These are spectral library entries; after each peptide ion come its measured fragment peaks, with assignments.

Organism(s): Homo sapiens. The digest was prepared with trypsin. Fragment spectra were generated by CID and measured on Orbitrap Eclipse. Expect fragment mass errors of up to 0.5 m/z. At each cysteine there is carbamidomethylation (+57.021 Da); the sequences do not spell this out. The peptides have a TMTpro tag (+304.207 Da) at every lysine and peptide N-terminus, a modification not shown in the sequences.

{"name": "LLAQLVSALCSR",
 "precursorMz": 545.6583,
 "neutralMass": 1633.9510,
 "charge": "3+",
 "m_z": [262.12, 301.75, 365.86, 396.80, 418.33, 422.33, 423.28, 433.34, 451.30, 453.36, 461.27, 471.07, 471.98, 472.83, 488.28, 489.48, 502.06, 503.00, 505.13, 506.48, 507.50, 508.40, 509.41, 510.09, 510.92, 512.61, 515.30, 515.96, 517.32, 518.32, 528.18, 529.28, 530.62, 531.52, 532.40, 533.69, 535.27, 536.52, 537.58, 563.78, 592.92, 601.81, 602.45, 606.37, 607.55, 608.54, 615.84, 637.54, 641.86, 642.93, 663.51, 675.15, 677.74, 687.58, 693.33, 694.35, 695.29, 709.61, 715.40, 730.53, 731.52, 792.44, 793.48, 843.61],
 "ab": [3.8, 3.9, 5.1, 4.2, 4.2, 73.3, 7.7, 2.9, 7.7, 5.6, 3.2, 3.6, 100.0, 9.8, 2.5, 7.2, 2.5, 2.6, 4.8, 41.4, 3.3, 3.4, 7.8, 3.1, 2.7, 2.4, 19.6, 11.8, 3.8, 8.7, 11.5, 5.9, 4.0, 6.1, 5.4, 11.4, 28.7, 13.7, 4.7, 2.4, 4.9, 2.8, 3.6, 13.3, 43.5, 4.2, 2.4, 2.4, 7.6, 12.9, 6.8, 3.2, 3.2, 8.7, 44.1, 14.5, 3.0, 5.8, 3.0, 12.8, 5.0, 10.3, 3.7, 7.0],
 "assignment": ["y2", "", "", "y7++", "b1", "y3", "y3 iso1", "", "", "y8++", "", "", "b6++", "", "", "", "", "", "", "b7-H2O++", "", "", "", "", "", "", "b7++", "", "", "y4-NH3", "", "", "", "b2", "", "", "y4", "", "", "", "", "", "b3", "y5", "b9++", "", "", "", "", "", "", "", "", "b10++", "y6", "y6 iso1", "", "", "", "b4", "b4 iso1", "y7", "y7 iso1", "b5"]}
Match confidence: 0.99

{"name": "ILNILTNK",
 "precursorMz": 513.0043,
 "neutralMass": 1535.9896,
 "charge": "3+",
 "m_z": [323.28, 325.32, 333.78, 379.84, 381.29, 388.37, 390.26, 435.66, 436.38, 437.50, 451.35, 452.46, 472.93, 477.19, 477.94, 479.05, 486.90, 495.12, 499.57, 501.42, 502.55, 503.59, 504.85, 507.08, 528.85, 533.54, 535.07, 535.98, 544.47, 548.27, 551.55, 552.78, 564.41, 565.39, 566.40, 571.50, 572.53, 574.70, 576.67, 580.07, 580.93, 583.49, 584.50, 585.40, 586.25, 590.06, 596.75, 600.40, 621.12, 632.39, 636.75, 637.51, 639.87, 645.45, 646.48, 649.42, 659.00, 666.42, 667.39, 758.53, 759.52, 761.55, 871.64, 872.58],
 "ab": [6.9, 5.5, 29.3, 35.9, 22.4, 10.0, 11.1, 7.4, 95.7, 9.9, 35.1, 5.7, 5.7, 8.1, 27.1, 4.6, 100.0, 15.1, 33.7, 87.0, 30.2, 5.8, 5.3, 74.3, 7.8, 5.0, 14.9, 4.7, 8.9, 5.5, 5.0, 4.5, 5.9, 49.9, 7.5, 7.1, 5.3, 10.7, 6.6, 5.7, 17.9, 10.3, 22.8, 8.6, 6.5, 6.2, 4.9, 26.5, 4.7, 4.8, 9.9, 5.7, 9.1, 18.5, 5.3, 15.1, 9.8, 59.6, 11.0, 39.8, 8.7, 6.8, 21.0, 6.0],
 "assignment": ["", "", "y3++", "b4++", "y4-H2O++", "", "y4++ or a1", "", "b5++", "", "y1", "y1 iso1", "", "", "b6-H2O++", "", "b6++", "", "", "", "", "", "", "p-H2O+++", "", "", "b7-H2O++", "", "", "", "", "", "", "y2", "y2 iso1", "", "", "", "", "", "", "", "", "", "", "", "", "", "", "", "", "", "", "b3", "b3 iso1", "y3-NH3", "", "y3", "y3 iso1", "b4", "b4 iso1", "y4-H2O", "b5", "b5 iso1"]}
Match confidence: 0.99

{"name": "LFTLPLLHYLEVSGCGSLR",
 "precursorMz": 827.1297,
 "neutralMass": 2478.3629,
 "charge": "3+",
 "m_z": [451.33, 505.06, 606.51, 620.54, 649.33, 650.48, 689.41, 690.23, 702.11, 702.93, 733.69, 736.40, 737.37, 740.40, 746.78, 758.42, 759.25, 760.40, 765.63, 770.48, 774.27, 779.50, 780.62, 781.58, 785.01, 791.70, 798.71, 802.31, 803.81, 806.11, 809.24, 810.57, 811.66, 835.48, 836.61, 850.85, 872.71, 889.77, 894.10, 898.08, 906.92, 907.63, 916.25, 921.17, 950.63, 964.48, 965.48, 989.73, 990.69, 995.99, 1020.34, 1042.74, 1049.96, 1077.58, 1078.61, 1079.58, 1102.79, 1103.82, 1120.68, 1162.89, 1163.77, 1240.65, 1241.68, 1377.73],
 "ab": [18.3, 11.6, 12.1, 76.0, 21.2, 15.5, 23.2, 11.2, 67.8, 14.4, 12.2, 21.3, 13.0, 12.4, 9.8, 23.5, 26.8, 11.8, 11.8, 11.5, 11.8, 36.7, 14.8, 10.2, 11.8, 12.8, 12.6, 14.8, 28.9, 16.7, 100.0, 10.0, 12.9, 10.5, 10.2, 9.8, 34.5, 10.0, 11.0, 10.2, 10.8, 13.0, 23.3, 10.4, 12.8, 30.5, 10.2, 16.4, 13.3, 10.2, 27.2, 13.2, 10.4, 50.0, 14.2, 12.6, 31.2, 13.2, 9.8, 16.0, 12.5, 27.8, 17.9, 10.3],
 "assignment": ["", "", "", "b8++ or y11++", "y6", "", "y12++", "", "b9++", "", "", "y7", "y7 iso1", "", "", "b10++", "", "", "", "", "", "b4", "b4 iso1", "", "", "", "", "", "", "", "", "", "", "y8", "", "", "b12++", "", "", "", "", "y16++", "b13++", "", "", "y9", "y9 iso1", "b6", "", "", "", "", "", "y10", "y10 iso1", "", "b7", "b7 iso1", "", "", "", "y11", "y11 iso1", "y12"]}
Match confidence: 0.99